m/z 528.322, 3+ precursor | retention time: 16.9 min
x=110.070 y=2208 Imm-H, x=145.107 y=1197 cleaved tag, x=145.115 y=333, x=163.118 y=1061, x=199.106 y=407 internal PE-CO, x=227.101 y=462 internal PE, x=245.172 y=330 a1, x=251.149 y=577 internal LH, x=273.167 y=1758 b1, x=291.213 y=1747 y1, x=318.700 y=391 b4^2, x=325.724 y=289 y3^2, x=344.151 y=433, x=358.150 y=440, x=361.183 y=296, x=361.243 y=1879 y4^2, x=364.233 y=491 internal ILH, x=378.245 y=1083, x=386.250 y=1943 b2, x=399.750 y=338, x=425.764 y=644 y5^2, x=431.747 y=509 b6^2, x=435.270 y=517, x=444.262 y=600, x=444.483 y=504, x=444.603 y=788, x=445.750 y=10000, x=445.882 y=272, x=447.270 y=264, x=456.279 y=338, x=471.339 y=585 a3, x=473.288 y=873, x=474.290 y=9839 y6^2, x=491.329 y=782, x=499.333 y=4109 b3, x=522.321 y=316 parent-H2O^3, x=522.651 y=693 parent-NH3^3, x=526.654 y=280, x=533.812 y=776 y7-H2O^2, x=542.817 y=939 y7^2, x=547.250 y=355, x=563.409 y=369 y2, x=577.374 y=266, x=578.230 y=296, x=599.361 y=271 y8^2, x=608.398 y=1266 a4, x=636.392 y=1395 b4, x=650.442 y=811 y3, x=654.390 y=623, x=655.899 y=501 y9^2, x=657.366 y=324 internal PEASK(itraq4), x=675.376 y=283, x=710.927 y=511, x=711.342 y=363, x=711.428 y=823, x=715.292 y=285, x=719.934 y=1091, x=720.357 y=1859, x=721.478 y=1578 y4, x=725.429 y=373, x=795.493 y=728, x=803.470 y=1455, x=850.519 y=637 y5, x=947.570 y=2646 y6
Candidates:
#1 (itraq4)-QILHPEASK(itraq4)K(itraq4), 0.99
Formula: C63[13C]9H123N18[15N]3O18 | Monoisotopic mass: 1581.9568 Da | Cleavages seen: 9 of 9 | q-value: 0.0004 | Species: Homo sapiens

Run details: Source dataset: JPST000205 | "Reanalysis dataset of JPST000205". Sample origin: Homo sapiens. Recorded for this sample: strain: HCT116; material: cells; health: colorectal cancer; itraq mix: metastatic clone (116, 117) vs non-metastatic parent clone (114, 115). The protein sample was treated with trypsin for digestion. Instrument for these spectra: LTQ Orbitrap Velos.